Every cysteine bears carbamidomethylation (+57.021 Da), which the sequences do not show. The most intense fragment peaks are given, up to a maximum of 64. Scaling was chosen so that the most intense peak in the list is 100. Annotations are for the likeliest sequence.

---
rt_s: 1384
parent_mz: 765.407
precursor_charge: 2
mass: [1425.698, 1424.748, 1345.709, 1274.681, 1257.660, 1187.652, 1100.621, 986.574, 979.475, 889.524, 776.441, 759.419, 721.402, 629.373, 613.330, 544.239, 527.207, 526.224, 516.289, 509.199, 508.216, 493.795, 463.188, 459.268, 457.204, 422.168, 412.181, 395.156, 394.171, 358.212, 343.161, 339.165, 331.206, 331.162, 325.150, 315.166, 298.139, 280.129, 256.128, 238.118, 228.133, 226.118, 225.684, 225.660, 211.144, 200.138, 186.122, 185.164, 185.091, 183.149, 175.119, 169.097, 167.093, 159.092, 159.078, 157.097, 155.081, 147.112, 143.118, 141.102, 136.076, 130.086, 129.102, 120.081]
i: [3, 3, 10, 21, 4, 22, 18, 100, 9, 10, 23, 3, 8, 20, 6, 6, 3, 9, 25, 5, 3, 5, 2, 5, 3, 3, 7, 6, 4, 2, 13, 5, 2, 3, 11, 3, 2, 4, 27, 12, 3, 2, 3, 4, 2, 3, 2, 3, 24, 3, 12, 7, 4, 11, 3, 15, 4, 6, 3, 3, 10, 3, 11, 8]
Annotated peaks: 120.081 Imm-F; 141.102 int. PA-28; 157.097 a2; 159.078 int. AS; 169.097 int. PA; 175.119 y1; 183.149 int. PL-28; 185.091 b2; 211.144 int. PL; 228.133 a3; 238.118 b3-18; 256.128 b3; 315.166 a4; 325.150 b4-18; 331.206 y3; 343.161 b4; 358.212 int. PLF; 412.181 b5-18; 457.204 int. PASSN; 459.268 y5; 493.795 y10^2; 516.289 y6; 526.224 b6-18; 527.207 b6-17; 544.239 b6; 629.373 y7; 759.419 y8-17; 776.441 y8; 889.524 y9; 986.574 y10; 1100.621 y11; 1187.652 y12; 1257.660 y13-17; 1274.681 y13; 1345.709 y14; 1424.748 y15-18
Candidate: SPASSNPLFLGGAGVR
Chance of being right: 99%
Molecular formula: C67H108N20O21 | Calculated monoisotopic mass: 1528.7998 Da | Share of listed intensity explained: 77% | Bonds covered: 12 of 15 | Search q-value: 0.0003 | Neutral mass: 1528.799 Da | Order taken from the database: S1-P2, G12-A13, G14-V15

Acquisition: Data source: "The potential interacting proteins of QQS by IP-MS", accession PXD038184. Sample: Arabidopsis thaliana. Sample details: material: anthers; time: flower stage 12-15; extract: immunoprecipitate. Proteins were digested with trypsin. Instrument = LTQ; fragmentation = HCD.